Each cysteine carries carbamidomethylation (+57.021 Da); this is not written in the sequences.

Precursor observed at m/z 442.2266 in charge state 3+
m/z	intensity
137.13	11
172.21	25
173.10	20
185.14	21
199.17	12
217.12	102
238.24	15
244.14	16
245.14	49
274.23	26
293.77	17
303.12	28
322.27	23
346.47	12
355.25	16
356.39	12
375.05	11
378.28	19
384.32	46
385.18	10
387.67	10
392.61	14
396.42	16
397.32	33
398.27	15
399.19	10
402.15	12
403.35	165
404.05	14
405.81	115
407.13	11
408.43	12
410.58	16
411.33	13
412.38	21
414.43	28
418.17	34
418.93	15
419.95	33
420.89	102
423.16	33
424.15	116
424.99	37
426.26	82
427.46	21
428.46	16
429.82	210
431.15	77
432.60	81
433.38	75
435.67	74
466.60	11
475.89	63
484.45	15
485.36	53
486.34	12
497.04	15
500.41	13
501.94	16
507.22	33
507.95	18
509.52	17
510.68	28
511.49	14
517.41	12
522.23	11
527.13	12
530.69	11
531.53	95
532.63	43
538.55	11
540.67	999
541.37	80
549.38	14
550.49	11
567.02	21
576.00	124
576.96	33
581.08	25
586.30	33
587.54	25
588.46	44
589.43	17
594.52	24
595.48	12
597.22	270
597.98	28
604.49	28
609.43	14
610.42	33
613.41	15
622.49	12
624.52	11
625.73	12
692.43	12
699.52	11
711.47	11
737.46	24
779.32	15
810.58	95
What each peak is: 217.12 = a2, 245.14 = b2, 397.32 = y3, 424.15 = y7-H2O²⁺ or y7-NH3²⁺, 432.60 = y7²⁺, 540.67 = y9²⁺, 597.22 = b5 or y10²⁺
Leading candidate: MISEK[Label:13C(6)15N(2)]DESIEK[Label:13C(6)15N(2)]
Conf.: 65%

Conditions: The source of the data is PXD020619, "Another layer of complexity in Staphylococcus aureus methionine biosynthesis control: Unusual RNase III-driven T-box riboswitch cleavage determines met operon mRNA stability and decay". Organism: Staphylococcus aureus subsp. aureus str. Newman. The protease here was trypsin. Fragment ions were generated by CID. Fragment m/z values are accurate only to about 0.5.